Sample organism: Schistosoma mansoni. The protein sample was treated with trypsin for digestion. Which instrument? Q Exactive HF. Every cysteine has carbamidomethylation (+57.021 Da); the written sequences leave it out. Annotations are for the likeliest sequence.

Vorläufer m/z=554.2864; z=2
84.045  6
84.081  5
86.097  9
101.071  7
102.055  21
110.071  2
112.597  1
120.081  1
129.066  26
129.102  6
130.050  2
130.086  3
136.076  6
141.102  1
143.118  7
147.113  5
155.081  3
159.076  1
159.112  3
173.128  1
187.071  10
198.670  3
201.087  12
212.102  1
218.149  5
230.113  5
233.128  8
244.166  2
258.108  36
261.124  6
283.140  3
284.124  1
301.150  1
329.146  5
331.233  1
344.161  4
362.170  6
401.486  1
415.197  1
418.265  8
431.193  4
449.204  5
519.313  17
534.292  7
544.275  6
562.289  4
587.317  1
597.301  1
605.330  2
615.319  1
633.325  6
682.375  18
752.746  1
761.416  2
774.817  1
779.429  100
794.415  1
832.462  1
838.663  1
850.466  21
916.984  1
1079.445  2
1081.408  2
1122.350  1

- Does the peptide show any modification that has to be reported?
  None to report.

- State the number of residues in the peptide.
  Length: 11 residues.

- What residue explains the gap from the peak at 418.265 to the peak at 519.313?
  The gap equals 101.048 and corresponds to threonine (T), which has a residue mass of 101.048.

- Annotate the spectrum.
  * 84.045 = immonium E-H2O
* 84.081 = immonium K-NH3
* 86.097 = immonium L/I
* 101.071 = a2
* 102.055 = immonium E
* 129.066 = b2
* 129.102 = y1-H2O
* 130.086 = y1-NH3
* 136.076 = immonium Y
* 147.113 = y1
* 159.076 = int(GE-CO)
* 187.071 = int(GE)
* 201.087 = int(EA)
* 218.149 = y2
* 230.113 = a3
* 233.128 = int(PY-CO)
* 258.108 = b3
* 261.124 = int(PY)
* 301.150 = a4
* 329.146 = b4
* 331.233 = y3
* 344.161 = int(PYT-H2O)
* 362.170 = int(PYT)
* 418.265 = y4
* 449.204 = int(PYTS)
* 519.313 = y5
* 562.289 = int(PYTSL)
* 633.325 = int(PYTSLA)
* 682.375 = y6
* 761.416 = y7-H2O
* 779.429 = y7
* 832.462 = y8-H2O
* 850.466 = y8

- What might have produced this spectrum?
  AGEAPYTSLAK (99%)

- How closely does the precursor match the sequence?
  Expected m/z 554.2877; deviation -2.3 ppm.